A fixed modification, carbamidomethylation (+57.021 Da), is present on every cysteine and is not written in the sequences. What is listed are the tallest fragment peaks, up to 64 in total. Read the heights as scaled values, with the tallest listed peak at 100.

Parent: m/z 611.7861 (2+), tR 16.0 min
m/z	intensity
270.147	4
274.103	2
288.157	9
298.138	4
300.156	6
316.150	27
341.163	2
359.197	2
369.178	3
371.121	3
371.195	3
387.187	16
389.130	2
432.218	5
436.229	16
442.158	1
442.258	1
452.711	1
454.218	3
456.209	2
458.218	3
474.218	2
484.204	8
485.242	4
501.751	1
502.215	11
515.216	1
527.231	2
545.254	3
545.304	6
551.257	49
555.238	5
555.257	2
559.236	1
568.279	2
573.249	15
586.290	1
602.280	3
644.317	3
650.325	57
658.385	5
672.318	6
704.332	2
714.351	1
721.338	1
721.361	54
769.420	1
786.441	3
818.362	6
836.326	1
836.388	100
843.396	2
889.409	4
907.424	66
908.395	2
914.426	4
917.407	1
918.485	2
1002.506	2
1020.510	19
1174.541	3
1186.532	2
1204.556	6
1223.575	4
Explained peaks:
mz,ion
288.157,a3
298.138,b3-H2O
300.156,int DLA
316.150,b3
369.178,b4-H2O
371.195,int LADA
387.187,b4
436.229,y3
454.218,y8(2+)
474.218,a5
484.204,b5-H2O
501.751,y9-H2O(2+)
502.215,b5
545.254,a6
551.257,y4
555.238,b6-H2O
573.249,b6
650.325,y5
672.318,b7
704.332,y6-NH3
721.361,y6
836.388,y7
889.409,y8-H2O
907.424,y8
1002.506,y9-H2O
1020.510,y9
Rank 1: SDLADAVDFNR (99%)
Modifications: none; From protein: Hydrogenase accessory protein HypB (Amuc_1398, B2UKU9); Position in protein: 182-192; Taxon: Akkermansia muciniphila; Neutral mass: 1221.558 Da; Residues the ladder does not order: S1-D2, F9-R11

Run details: The sample was obtained from Akkermansia muciniphila ATCC BAA-835. Recorded for this sample: strain: ATCC BAA-835; treatment: monoculture; medium: BHI base medium; material: cell pellet; time: 24 h. The proteins underwent trypsin digestion. Mass spectrometer: timsTOF Pro.